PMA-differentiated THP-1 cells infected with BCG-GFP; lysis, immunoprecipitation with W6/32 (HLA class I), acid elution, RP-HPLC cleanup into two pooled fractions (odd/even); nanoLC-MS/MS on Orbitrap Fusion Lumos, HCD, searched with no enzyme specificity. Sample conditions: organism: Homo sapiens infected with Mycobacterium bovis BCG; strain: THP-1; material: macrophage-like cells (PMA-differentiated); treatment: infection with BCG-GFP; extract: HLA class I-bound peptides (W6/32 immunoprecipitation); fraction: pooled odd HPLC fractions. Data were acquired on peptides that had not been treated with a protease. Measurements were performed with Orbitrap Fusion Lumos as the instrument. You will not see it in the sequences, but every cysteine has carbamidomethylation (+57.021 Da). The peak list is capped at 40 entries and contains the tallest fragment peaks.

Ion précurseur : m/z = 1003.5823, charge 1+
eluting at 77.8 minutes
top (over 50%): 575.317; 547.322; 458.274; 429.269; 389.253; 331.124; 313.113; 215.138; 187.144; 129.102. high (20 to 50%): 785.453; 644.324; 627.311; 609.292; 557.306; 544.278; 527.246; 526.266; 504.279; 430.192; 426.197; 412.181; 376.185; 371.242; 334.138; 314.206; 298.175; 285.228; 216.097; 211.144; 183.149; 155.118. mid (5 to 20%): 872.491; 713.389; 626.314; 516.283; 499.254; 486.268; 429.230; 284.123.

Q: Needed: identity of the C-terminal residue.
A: That is leucine or isoleucine (L/I).

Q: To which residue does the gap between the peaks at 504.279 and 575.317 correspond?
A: The interval measures 71.038 and matches alanine (A), residue mass 71.037.

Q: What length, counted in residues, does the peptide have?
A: 9 residues in total.

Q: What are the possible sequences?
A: KLFDAPLSI
ID confidence: 99%

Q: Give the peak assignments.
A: 575.32 b5 | 389.25 b3 | 547.32 a5 | 429.27 y4 | 298.18 PLS internal | 504.28 b4 | 785.45 b7 | 557.31 b5-H2O | 376.19 LFD internal | 334.14 FDA internal | 314.21 y3-H2O | 284.12 DAP internal | 486.27 b4-H2O | 872.49 b8

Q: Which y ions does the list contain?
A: y4.

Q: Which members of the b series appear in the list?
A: b3, b4, b5, b7 and b8.